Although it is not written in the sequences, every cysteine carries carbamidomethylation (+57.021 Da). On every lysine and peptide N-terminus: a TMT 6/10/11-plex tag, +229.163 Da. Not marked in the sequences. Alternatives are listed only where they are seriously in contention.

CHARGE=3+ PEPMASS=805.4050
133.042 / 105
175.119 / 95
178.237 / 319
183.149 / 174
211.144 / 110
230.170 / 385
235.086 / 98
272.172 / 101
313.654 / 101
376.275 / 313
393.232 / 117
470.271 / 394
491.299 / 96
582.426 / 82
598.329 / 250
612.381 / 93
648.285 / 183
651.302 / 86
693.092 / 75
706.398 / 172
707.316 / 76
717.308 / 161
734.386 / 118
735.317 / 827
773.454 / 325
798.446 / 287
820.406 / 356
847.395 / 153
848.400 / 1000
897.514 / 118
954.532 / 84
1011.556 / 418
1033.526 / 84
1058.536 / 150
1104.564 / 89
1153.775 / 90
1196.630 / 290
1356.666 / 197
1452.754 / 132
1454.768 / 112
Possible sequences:
1. EECSIPICGQGGVTVQPTPR [firm]
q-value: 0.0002; Source protein: Prothrombin (F2, A0ABI7XSQ2); Residues: 180-199; Taxon: Felis catus; Observed mass: 2413.193 Da
Fragment annotation: 848.400 b5 | 735.317 b4 | 1011.556 y10 | 470.271 y4 | 230.170 intact tag | 820.406 a5 | 1196.630 y12 | 798.446 y7 | 598.329 y5 | 1356.666 y13 | 648.285 b3 | 183.149 int IP-28 | 717.308 b4-18 | 1058.536 b7 | 897.514 y8 | 211.144 int IP | 133.042 immonium C(cam) | 272.172 y2 | 175.119 y1 | 954.532 y9 | 707.316 a4

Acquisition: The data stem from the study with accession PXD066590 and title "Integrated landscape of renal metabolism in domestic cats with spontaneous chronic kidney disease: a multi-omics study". Sample species: Felis catus. The sample: material: kidney cortex. Protease for the digest: trypsin. Acquisition was done on Orbitrap Fusion Lumos.